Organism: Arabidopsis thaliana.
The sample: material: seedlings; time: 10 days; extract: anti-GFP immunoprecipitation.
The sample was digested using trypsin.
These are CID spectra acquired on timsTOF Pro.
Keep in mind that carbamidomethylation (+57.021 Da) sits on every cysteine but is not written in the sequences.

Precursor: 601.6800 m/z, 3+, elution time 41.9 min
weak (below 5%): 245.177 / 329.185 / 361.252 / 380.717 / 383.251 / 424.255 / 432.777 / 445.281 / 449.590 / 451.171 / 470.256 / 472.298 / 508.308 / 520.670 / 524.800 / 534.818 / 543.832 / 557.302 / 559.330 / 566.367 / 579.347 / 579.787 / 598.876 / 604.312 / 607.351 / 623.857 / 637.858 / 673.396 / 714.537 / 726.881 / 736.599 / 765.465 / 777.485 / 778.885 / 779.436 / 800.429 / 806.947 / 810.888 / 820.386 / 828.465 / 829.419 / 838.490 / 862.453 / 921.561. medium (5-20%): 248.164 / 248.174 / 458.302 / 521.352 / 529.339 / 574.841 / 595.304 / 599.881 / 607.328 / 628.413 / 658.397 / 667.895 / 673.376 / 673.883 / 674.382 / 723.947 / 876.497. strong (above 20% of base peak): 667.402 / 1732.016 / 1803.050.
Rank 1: AGDLLHKFGVHVAPITK
Posterior probability: 99%
Modified residues: none | Formula: C84H135N23O21 | Calculated monoisotopic mass: 1802.0203 Da | Bond coverage: 13 of 16 | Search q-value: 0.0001 | Precursor neutral mass: 1802.018 Da
Ions assigned:
ion	m/z
prec	1803.050
y12^2	667.402
y16	1732.016
y6	628.413
b13^2 13C2	674.382
y5	529.339
y13^2	723.947
b13^2 13C	673.883
b6	607.328
b13^2	673.376
y4	458.302
y2	248.164
y12-H2O^2	658.397
y7	765.465
y11^2	598.876
b12^2	637.858
b5	470.256
y9	921.561
y8^2	432.777
y8-NH3^2	424.255
y3	361.252
y10^2	534.818